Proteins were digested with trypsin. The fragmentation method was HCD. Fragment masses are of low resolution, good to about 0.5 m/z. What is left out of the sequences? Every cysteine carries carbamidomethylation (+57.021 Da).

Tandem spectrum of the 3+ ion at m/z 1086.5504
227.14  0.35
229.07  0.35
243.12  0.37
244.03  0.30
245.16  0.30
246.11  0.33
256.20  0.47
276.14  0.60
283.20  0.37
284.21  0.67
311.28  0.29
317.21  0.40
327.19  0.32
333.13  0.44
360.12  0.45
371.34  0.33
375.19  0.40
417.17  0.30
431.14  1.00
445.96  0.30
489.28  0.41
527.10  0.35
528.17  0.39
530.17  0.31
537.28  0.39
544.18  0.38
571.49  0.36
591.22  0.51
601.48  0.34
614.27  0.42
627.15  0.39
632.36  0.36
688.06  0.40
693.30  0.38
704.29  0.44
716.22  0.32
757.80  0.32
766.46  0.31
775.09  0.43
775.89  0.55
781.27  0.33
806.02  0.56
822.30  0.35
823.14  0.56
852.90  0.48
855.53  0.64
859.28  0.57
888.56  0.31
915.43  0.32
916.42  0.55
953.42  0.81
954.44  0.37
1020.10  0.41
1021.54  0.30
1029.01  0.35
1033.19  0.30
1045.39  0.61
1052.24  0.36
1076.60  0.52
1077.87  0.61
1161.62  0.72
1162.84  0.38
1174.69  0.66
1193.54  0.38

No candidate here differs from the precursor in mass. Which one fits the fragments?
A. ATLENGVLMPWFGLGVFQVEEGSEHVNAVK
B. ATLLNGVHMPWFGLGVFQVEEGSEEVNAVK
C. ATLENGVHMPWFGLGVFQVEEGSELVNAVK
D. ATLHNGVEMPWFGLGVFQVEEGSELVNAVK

D = ATLHNGVEMPWFGLGVFQVEEGSELVNAVK.

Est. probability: 99%
Interpreted peaks: {"246.11": "y2+", "317.21": "y3+", "431.14": "y4+", "530.17": "y5+", "859.28": "y8+", "916.42": "y9+", "1045.39": "y10+", "1174.69": "y11+", "852.90": "y16++", "537.28": "b5+", "693.30": "b7+", "822.30": "b8+", "953.42": "b9+", "806.02": "b15++", "855.53": "b16++", "1033.19": "b10-NH3+ or b19-H2O++", "954.44": "b9+ isotope"}